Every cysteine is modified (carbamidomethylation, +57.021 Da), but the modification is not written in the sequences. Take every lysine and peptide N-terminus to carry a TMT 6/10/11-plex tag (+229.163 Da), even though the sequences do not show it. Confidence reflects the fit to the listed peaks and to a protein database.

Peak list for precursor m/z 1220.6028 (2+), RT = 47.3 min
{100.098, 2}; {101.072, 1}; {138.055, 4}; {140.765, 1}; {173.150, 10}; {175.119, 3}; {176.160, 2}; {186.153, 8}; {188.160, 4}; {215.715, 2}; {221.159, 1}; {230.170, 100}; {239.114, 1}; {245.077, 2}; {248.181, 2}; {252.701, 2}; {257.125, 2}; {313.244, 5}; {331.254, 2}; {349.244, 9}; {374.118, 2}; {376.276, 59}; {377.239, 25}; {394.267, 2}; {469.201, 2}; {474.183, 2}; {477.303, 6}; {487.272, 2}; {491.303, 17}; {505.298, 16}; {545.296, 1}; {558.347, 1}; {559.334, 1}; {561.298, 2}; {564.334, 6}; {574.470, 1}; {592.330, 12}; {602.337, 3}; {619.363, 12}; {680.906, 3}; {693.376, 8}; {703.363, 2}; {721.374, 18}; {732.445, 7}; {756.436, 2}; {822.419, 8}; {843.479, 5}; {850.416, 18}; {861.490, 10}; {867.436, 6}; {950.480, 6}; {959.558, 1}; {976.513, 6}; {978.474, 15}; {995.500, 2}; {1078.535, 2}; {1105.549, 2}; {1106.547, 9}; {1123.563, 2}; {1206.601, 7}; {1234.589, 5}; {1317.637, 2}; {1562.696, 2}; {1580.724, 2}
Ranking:
- FQSEEQQQTEDELQDK (0.99)
Precursor mass error: +4.2 ppm; Matched intensity: 81%; Bonds covered: 14 of 15; Organism: Bos taurus; Stretches of unproven order: none
Fragment matches: 230.17 whole tag | 376.28 y1 | 377.24 b1 | 850.42 b5 | 721.37 b4 | 491.30 y2 | 505.30 b2 | 978.47 b6 | 619.36 y3 | 592.33 b3 | 861.49 y5 | 349.24 a1 | 693.38 a4 | 822.42 a5 | 732.45 y4 | 1206.60 y8 | 976.51 y6 | 564.33 a3 | 950.48 a6 | 477.30 a2 | 843.48 y5-18 | 1234.59 b8 | 602.34 y3-17 | 1105.55 y7 | 1317.64 b9-18 | 703.36 b4-18 | 474.18 int(QSEE) | 245.08 int(ED) | 374.12 int(EDE) | 1562.70 b11-17 | 257.13 int(QQ) | 101.07 Q immonium

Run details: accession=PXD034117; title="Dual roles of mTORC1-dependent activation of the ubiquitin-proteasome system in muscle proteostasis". Origin (species): Mus musculus. Proteomics of mouse muscle with chronic mTORC1 stimulation through muscle-specific Tsc1 deletion, with or without PKB/Akt stimulation, compared with controls. The study tests how mTORC1 drives ubiquitin-proteasome system stimulation and muscle atrophy. Conditions of this sample: material: skeletal muscle. Enzymatic digestion was performed using trypsin. Spectra from Q Exactive HF.